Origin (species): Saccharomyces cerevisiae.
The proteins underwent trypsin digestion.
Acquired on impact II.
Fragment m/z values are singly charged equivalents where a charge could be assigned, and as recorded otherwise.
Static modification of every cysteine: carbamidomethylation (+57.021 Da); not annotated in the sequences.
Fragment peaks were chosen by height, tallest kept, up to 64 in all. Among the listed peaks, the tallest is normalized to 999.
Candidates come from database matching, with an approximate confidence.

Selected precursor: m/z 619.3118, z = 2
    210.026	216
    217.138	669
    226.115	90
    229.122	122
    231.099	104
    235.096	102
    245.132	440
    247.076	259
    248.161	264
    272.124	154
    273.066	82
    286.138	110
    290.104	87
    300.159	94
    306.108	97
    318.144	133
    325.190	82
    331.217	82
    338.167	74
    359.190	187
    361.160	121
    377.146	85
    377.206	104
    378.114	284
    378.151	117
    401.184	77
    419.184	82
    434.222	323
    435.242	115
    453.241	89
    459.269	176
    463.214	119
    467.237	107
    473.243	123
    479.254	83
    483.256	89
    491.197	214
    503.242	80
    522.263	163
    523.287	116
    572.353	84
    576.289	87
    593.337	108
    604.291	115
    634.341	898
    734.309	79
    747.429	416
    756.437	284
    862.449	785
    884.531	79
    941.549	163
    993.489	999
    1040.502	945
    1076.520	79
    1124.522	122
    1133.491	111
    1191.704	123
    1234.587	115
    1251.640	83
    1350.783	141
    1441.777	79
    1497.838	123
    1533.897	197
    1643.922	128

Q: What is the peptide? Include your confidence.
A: LMMDIISGETK [firm]

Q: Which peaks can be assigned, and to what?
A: 217.138 a2, 231.099 ET internal, 245.132 b2, 247.076 MD internal, 248.161 y2, 359.190 y3-H2O, 377.206 y3, 378.114 MMD internal, 434.222 y4, 473.243 MDII internal, 491.197 b4, 503.242 y5-H2O, 576.289 a5, 604.291 b5, 634.341 y6, 747.429 y7, 862.449 y8, 993.489 y9, 1124.522 y10